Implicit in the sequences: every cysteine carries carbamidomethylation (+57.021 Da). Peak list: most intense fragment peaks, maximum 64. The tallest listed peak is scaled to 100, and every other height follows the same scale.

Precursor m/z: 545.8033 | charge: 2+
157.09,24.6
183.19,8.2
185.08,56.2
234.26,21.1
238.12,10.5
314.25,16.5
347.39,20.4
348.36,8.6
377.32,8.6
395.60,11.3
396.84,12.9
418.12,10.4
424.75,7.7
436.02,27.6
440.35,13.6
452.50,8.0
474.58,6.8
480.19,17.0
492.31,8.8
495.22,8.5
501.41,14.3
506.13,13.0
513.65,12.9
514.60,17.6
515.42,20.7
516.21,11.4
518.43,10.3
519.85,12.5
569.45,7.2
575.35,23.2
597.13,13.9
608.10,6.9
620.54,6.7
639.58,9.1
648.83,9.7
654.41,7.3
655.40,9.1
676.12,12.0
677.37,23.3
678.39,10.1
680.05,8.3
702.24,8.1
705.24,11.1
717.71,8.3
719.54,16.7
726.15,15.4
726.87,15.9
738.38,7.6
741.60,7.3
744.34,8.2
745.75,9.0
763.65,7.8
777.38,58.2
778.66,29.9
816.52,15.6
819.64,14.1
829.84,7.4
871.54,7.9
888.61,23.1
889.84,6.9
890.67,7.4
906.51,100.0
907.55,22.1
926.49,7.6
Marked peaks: a2 157.09, b2 185.08, y2 234.26, b3 314.25, y3 347.39, y5 575.35, b7 744.34, y7 777.38, y8 906.51, y8+i 907.55, b9-18 926.49
ID: AIETTDIISK [99%]
Mods: none; Chemical formula: C47H83N11O18; Monoisotopic mass: 1089.5918 Da; Bonds covered: 5 of 9; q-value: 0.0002; Precursor neutral mass: 1089.592 Da

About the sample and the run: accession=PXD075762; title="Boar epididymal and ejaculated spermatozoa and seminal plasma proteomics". Source organism: Sus scrofa domesticus. Recorded for this sample: strain: Pietrain; material: epididymal spermatozoa; health: mature fertile; fraction: gel band 15; extract: SDS extraction, SDS-PAGE in-gel tryptic digest. The digest was prepared with trypsin. Instrument and fragmentation method: LTQ Orbitrap Velos, CID. Fragment masses are of low resolution, good to about 0.5 m/z.